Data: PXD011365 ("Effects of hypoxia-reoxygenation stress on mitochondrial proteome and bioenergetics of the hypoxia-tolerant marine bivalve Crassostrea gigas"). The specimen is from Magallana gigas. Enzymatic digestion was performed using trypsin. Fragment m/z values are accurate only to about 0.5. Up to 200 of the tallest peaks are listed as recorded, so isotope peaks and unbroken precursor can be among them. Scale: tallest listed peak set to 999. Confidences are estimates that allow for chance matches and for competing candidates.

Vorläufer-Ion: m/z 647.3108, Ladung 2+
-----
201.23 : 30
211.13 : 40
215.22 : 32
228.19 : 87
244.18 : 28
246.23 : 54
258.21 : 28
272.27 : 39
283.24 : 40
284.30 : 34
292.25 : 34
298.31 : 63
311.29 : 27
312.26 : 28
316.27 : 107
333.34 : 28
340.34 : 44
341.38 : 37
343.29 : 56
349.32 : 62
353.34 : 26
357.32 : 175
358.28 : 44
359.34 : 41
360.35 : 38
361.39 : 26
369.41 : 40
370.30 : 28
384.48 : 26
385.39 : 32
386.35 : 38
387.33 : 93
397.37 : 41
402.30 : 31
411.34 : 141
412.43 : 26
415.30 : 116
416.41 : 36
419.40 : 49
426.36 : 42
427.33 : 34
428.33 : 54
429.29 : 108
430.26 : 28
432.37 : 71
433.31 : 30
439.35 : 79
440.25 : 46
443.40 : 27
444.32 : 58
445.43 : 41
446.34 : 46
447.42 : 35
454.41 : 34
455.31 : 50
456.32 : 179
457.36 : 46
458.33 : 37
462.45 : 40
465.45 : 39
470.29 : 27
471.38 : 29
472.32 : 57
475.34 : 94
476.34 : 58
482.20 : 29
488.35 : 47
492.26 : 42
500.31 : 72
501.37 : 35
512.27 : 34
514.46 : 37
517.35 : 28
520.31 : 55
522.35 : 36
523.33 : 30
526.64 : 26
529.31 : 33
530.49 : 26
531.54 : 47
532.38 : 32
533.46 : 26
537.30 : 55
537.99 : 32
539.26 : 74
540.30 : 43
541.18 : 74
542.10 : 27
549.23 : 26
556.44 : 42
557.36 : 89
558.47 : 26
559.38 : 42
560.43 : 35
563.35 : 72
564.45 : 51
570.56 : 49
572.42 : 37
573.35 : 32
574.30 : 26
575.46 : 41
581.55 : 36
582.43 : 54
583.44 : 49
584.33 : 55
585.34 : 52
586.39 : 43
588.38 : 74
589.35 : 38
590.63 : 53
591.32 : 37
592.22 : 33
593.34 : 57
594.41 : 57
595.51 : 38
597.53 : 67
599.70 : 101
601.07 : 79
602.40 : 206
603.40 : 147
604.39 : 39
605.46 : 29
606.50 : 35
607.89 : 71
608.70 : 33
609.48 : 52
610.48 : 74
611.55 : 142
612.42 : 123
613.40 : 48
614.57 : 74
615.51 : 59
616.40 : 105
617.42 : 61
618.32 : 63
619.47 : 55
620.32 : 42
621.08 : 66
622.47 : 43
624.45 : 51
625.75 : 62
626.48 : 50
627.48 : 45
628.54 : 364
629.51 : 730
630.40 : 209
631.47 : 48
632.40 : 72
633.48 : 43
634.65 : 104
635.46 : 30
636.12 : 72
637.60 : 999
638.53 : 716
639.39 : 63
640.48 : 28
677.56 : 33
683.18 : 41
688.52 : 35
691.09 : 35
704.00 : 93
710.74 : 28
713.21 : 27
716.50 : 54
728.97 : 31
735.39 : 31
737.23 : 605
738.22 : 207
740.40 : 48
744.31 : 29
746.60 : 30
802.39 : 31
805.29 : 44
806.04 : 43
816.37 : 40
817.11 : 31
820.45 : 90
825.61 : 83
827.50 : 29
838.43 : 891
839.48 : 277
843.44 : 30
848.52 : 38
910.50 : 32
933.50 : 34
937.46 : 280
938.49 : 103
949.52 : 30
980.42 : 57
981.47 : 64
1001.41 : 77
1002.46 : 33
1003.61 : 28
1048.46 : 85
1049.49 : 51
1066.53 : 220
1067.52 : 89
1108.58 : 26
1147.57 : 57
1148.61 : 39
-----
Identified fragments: y2 +VK 246.23 | y5 +SDD 563.35 | y7 +SS 737.23 | y8 +T 838.43 | y9 +V 937.46 | y10 +E 1066.53 | b2 +LN 228.19 | b3 +E 357.32 | b4 +V 456.32 | b5 +T 557.36 | b9 933.50 | b10 +D 1048.46 | b11 +V 1147.57 | y8-H2O 820.45 | b2-NH3 211.13 | a4 428.33 | a5 529.31 | a6 616.40 | b3 iso1 358.28 | b4 iso1 457.36 | b5 iso1 558.47 | y7 iso1 738.22 | y8 iso1 839.48 | y9 iso1 938.49 | y10 iso1 1067.52 | b11 iso1 1148.61
Candidate: LNEVTSSSDDVK
Match confidence: firm
Modified residues: none
Explained intensity: 26%
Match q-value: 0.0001
Protein match: Uncharacterized protein (CGI_10023095, K1QTF6)
Protein positions: 431-442
Precursor neutral mass: 1292.607 Da
Order taken from the database: L1-N2, S8-D9